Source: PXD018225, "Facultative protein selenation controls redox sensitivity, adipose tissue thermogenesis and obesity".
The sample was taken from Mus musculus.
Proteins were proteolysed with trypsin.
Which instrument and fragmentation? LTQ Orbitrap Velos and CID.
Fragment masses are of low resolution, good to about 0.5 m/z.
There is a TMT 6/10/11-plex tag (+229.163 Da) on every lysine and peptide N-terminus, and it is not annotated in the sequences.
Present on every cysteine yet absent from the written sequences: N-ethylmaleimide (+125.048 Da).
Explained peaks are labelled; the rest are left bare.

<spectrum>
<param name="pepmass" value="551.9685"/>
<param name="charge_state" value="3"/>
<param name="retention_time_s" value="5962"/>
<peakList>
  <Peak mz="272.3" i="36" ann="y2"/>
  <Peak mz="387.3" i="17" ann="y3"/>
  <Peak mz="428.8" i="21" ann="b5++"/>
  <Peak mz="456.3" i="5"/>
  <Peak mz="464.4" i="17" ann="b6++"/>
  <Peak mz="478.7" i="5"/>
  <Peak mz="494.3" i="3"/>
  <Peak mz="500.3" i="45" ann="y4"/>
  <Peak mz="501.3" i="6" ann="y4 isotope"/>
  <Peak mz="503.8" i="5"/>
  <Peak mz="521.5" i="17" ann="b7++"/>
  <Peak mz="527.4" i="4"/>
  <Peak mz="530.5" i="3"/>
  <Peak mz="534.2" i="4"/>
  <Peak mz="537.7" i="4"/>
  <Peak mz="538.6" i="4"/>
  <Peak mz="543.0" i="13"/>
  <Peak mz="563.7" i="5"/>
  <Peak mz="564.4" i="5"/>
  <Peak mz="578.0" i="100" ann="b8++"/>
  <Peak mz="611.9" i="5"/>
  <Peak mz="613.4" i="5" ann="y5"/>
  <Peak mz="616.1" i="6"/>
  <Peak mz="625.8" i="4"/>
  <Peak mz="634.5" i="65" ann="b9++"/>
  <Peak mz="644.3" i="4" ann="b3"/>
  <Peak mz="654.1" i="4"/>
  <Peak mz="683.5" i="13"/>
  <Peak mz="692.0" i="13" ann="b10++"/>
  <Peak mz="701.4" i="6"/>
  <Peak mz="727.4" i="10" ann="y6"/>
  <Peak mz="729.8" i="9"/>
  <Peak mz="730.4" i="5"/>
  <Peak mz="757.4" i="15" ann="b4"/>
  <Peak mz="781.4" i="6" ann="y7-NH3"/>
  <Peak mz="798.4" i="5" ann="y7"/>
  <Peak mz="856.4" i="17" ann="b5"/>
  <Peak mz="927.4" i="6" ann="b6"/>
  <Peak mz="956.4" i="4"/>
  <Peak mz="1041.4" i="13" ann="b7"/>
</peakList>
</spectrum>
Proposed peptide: DACLVANILDPR
ID confidence: confident
Other candidates: none close
Elemental formula: C69[13C]4H121N18[15N]O22S
Calculated mass: 1652.8759 Da
Mass error: +4.7 ppm
Intensity explained: 78%
Bond coverage: 8 of 11
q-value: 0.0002
Protein: Vacuolar protein sorting-associated protein 53 homolog (Vps53, Q8CCB4)
Protein's organism: Mus musculus
Observed mass: 1652.884 Da